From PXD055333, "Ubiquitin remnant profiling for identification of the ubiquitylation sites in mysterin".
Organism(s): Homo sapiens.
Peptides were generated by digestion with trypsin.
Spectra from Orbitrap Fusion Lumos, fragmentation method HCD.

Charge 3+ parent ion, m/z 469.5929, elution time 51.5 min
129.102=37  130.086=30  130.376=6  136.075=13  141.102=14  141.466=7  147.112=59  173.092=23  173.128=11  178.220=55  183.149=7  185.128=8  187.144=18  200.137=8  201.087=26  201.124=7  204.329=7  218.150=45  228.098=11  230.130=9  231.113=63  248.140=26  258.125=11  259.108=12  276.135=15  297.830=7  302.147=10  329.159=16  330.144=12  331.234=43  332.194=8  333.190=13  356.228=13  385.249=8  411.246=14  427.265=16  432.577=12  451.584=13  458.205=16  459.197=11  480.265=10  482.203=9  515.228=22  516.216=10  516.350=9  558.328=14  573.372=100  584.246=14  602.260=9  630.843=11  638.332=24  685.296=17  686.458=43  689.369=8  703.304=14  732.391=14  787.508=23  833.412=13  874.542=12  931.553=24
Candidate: QFAEGSTLK[GG]LAK 99%
Molecular formula: C62H103N17O20 | Mass error: +0.2 ppm | Matched intensity: 61% | Cleavages seen: 9 of 11 | Protein: Protein unc-45 homolog A (UNC45A, Q9H3U1) | Position in protein: 517-528 | Organism: Homo sapiens | Observed mass: 1405.757 Da | Residues the ladder does not order: Q1-F2, A3-E4
Peak labels:
| m/z | ion |
|---|---|
| 129.102 | y1-H2O |
| 130.086 | y1-NH3 |
| 147.112 | y1 |
| 173.092 | int. AE-CO |
| 185.128 | int. LA |
| 201.087 | int. AE |
| 201.124 | y2-NH3 |
| 218.150 | y2 |
| 248.140 | a2 |
| 258.125 | b2-H2O |
| 259.108 | b2-NH3 |
| 276.135 | b2 |
| 329.159 | b3-H2O |
| 330.144 | b3-NH3 |
| 331.234 | y3 |
| 356.228 | int. LK[GG] |
| 385.249 | y6-H2O(2+) |
| 427.265 | int. K[GG]LA |
| 458.205 | b4-H2O |
| 515.228 | b5-H2O |
| 516.216 | b5-NH3 |
| 573.372 | y4 |
| 602.260 | b6-H2O |
| 630.843 | b11(2+) |
| 686.458 | y5 |
| 703.304 | b7-H2O |
| 787.508 | y6 |
| 874.542 | y7 |
| 931.553 | y8 |